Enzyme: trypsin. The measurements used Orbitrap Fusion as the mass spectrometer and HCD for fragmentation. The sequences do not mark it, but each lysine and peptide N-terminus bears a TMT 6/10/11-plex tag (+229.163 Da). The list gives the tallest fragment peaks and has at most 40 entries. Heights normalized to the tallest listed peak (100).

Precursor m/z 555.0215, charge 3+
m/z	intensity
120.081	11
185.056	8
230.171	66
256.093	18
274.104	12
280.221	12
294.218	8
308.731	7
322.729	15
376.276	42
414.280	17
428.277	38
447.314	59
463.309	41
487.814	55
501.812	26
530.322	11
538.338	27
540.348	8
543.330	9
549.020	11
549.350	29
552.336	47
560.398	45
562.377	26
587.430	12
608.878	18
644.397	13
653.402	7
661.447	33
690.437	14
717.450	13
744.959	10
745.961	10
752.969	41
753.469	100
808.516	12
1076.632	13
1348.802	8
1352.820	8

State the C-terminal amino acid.
K (lysine).

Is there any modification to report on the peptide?
Negative.

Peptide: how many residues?
A total of 9 residues.

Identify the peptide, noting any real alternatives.
KGPNFTIAK
Posterior probability: 99%

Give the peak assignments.
ion	m/z
intact tag	230.171
y2	447.314
b6^2	552.336
y3	560.398
y1	376.276
b4^2	428.277
y4	661.447
precursor-NH3^3	549.350
b5^2	501.812
b7^2	608.878
b2^2	322.729
y8	1076.632
b8^2	644.397
y5	808.516
b1	587.430
precursor-H2O^3	549.020
immonium F	120.081
b6-H2O^2	543.330
b1^2	294.218

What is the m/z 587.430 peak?
m/z 587.430 is due to b1, that is, the first residue (K), charge 1+.